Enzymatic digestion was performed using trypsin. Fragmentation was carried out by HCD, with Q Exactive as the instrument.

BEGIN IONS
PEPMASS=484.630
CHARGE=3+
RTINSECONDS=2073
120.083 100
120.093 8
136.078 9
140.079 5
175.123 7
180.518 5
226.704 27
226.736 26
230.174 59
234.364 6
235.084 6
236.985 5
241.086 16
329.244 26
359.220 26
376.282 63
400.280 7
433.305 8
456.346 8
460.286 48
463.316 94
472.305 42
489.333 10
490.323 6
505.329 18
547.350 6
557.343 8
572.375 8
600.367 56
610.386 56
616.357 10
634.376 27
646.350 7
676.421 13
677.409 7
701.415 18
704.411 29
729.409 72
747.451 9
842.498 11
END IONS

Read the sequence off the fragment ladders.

Charge 3+ and m/z 484.630 put the neutral mass of the precursor at 1450.868 Da.

y series read C-terminus first; origin at water plus a proton (19.018):
y1 376.282: +357.264 = K(+229.16)
y2 463.316: +87.034 = S
y3 610.386: +147.070 = F
The whole peptide (MH+) lies 841.49 above the last y ion, matching an unassigned stretch

b series, read from the N-terminus, starting from a proton (1.007):
b1 359.220: +358.213 = E with the terminal +229.16
b2 472.305: +113.085 = L/I
b3 600.367: +128.062 = Q
b4 729.409: +129.042 = E
b5 842.498: +113.089 = L/I
Delta mass, final b ion to full peptide (MH+ minus water): 591.37 = an unassigned stretch

Sequence matched: [TMT6plex]-ELQELFSK[TMT6plex] (theoretical mass 1450.844 Da). The ladders do not distinguish L from I.

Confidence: firm
Peak annotations:
120.083 imm(F)
463.316 y2
729.409 b4
376.282 y1
230.174 intact tag
600.367 b3
610.386 y3
472.305 b2
359.220 b1
701.415 a4
842.498 b5
572.375 a3